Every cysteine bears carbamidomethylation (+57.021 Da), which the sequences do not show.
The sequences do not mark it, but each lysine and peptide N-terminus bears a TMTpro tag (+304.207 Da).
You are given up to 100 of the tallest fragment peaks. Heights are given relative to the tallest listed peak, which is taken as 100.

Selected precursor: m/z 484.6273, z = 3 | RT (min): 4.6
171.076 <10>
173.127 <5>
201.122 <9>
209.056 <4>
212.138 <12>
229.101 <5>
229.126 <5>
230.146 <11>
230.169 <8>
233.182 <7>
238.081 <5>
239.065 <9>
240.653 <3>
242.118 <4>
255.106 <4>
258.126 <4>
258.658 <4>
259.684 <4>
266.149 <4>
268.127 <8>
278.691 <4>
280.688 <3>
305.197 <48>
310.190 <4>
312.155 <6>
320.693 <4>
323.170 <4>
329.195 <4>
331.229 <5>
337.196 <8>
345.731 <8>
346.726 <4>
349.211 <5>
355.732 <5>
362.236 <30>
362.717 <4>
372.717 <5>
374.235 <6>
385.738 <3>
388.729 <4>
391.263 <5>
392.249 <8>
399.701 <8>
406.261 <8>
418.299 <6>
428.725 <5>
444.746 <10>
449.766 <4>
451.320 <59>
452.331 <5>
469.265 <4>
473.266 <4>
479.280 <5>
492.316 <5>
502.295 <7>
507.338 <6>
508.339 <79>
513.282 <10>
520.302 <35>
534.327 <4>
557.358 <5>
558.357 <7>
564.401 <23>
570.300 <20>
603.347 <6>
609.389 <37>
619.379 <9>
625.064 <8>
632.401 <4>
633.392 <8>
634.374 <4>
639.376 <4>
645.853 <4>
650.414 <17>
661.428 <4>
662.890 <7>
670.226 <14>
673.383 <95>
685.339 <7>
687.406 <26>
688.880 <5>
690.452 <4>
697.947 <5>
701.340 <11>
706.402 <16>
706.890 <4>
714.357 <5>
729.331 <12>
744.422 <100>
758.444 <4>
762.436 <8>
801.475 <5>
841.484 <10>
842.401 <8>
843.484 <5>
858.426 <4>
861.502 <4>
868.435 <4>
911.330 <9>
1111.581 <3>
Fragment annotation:
- y1 +K, 451.320
- y2 +G, 508.339
- y3 +T, 609.389
- y3(2+), 305.197
- b1 +G, 362.236
- b3 +PV, 558.357
- b4 +D, 673.383
- b5 +A, 744.422
- b6 +V, 843.484
- y4-H2O, 690.452
- y4-H2O(2+), 345.731
- internal VT-CO, 173.127
- internal VT, 201.122
- internal PVD, 312.155
Matches:
1. GPVDAVTGK - 99%
Mods: only the fixed ones
Molecular formula: C52[13C]14H112N12[15N]4O19
Bonds covered: 7 of 8
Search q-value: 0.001
Source protein: Plexin-B3 (PLXNB3, Q9ULL4)
Organism: Homo sapiens

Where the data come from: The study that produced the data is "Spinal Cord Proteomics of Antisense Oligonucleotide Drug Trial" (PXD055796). The sample was obtained from Homo sapiens. Sample conditions: run type: fraction series; material: spinal cord tissue; extract: high-pH reversed-phase peptide fraction; fraction: 86. The protease here was trypsin. The instrument in this experiment was Orbitrap Astral; ions were fragmented by HCD.